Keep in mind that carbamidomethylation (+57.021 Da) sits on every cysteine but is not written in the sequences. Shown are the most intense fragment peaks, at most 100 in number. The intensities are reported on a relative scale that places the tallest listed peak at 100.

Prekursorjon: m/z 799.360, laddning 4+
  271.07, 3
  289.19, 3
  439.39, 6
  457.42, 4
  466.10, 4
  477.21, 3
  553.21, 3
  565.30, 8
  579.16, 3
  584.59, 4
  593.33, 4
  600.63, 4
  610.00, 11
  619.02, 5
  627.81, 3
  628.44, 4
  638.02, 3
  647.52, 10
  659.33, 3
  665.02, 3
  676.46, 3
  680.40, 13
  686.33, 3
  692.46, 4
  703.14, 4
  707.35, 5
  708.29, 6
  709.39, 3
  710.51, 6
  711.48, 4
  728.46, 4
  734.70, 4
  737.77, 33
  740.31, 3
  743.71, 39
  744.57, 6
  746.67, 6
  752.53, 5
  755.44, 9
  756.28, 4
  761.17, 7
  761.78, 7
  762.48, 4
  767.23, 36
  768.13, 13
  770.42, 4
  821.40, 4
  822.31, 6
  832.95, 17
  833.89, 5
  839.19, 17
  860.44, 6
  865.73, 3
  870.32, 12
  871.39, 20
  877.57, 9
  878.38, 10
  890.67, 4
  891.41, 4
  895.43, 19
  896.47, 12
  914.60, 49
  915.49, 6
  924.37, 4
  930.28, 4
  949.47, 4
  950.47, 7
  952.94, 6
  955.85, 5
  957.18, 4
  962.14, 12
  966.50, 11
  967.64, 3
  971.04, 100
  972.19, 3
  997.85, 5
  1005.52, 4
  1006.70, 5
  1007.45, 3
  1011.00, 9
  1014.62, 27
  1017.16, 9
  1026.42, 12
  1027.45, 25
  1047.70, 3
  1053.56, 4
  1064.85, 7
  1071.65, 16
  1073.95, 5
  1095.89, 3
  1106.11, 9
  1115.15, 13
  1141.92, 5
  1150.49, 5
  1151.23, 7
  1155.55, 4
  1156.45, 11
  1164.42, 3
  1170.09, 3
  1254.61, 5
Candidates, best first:
#1 NRDEGSYQVDETRNYISNSAQSN(+0.98)GTLM(+15.99)K [98%]
Modifications: deamidation on N23 and oxidation on M27
Theoretical neutral mass: 3193.4218 Da
Bond coverage: 17 of 27
Residues whose order the peaks leave open: N1-R2, D3-S6, V9-D10, T12-N14, G24-M27
Marked peaks: 971.04 is b16++; 914.60 is b15++; 743.71 is b19+++; 767.23 is y7+; 1014.62 is b17++; 895.43 is y8+; 839.19 is b22+++; 832.95 is b14++; 1071.65 is b18++; 1115.15 is b19++; 680.40 is y6+; 768.13 is y7+ isotope; 896.47 is y8+ isotope; 966.50 is y9+; 610.00 is b15+++; 647.52 is b11++; 878.38 is y8-NH3+; 1017.16 is b27+++; 1106.11 is b19-H2O++; 877.57 is b23+++ or y8-H2O+; 565.30 is y5+; 950.47 is b8+; 822.31 is b7+; 1254.61 is y12+; 1053.56 is y10+; 271.07 is b2+; 1164.42 is b10+; 967.64 is y9+ isotope; 659.33 is b6+

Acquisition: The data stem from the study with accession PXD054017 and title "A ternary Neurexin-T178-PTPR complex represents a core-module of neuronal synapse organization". The study covers Mus musculus and Rattus norvegicus. Conditions of this sample: material: brain membrane fraction; treatment: affinity purification with anti-NRX1-3; method: Orbitrap Elite, CID top10. Digestion was done with trypsin. MS/MS fragmentation: CID. The fragment scans are low resolution (about ±0.5 m/z).